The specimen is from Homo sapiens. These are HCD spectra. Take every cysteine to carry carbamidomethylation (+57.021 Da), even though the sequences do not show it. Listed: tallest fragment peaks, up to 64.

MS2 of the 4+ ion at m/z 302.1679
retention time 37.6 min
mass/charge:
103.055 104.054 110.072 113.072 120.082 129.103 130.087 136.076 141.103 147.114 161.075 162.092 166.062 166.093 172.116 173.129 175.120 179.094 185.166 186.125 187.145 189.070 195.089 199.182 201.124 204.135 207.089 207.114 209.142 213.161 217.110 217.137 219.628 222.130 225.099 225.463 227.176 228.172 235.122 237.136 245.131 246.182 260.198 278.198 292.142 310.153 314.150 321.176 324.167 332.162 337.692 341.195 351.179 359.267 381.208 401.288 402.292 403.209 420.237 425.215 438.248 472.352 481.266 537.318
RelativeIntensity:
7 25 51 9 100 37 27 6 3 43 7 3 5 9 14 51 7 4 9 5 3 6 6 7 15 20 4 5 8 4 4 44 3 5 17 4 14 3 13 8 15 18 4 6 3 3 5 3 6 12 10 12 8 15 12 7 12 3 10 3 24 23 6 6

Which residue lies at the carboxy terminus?
K, that is, lysine.

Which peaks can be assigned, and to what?
147.11 = y1 | 204.14 = y2 | 341.20 = y3 | 438.25 = y4 | 219.63 = y4++ | 537.32 = y5 | 337.69 = y6++ | 225.46 = y6+++ | 381.21 = y7++ | 481.27 = y9++ | 245.13 = b2 | 332.16 = b3 | 129.10 = y1-H2O | 130.09 = y1-NH3 | 186.13 = y2-H2O | 324.17 = y3-NH3 | 420.24 = y4-H2O | 314.15 = b3-H2O | 217.14 = a2 | 173.13 = int SL-CO | 195.09 = int HG | 201.12 = int SL | 207.09 = int SH-H2O | 209.14 = int HV-CO | 225.10 = int SH | 235.12 = int PH | 237.14 = int HV | 292.14 = int PHG | 425.22 = int SLSH | 110.07 = imm H | 120.08 = imm F

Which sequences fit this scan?
1. PFSLSHVPHGK, probability 99%

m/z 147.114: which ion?
The peak at m/z 147.114 is assigned to y1, which represents the last residue (K), charge 1+.

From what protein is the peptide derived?
Glycogen [starch] synthase, liver (GYS2, P54840), residues 684 to 694.

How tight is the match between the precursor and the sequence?
By calculation the m/z is 302.1661, which means an error of +6.0 ppm.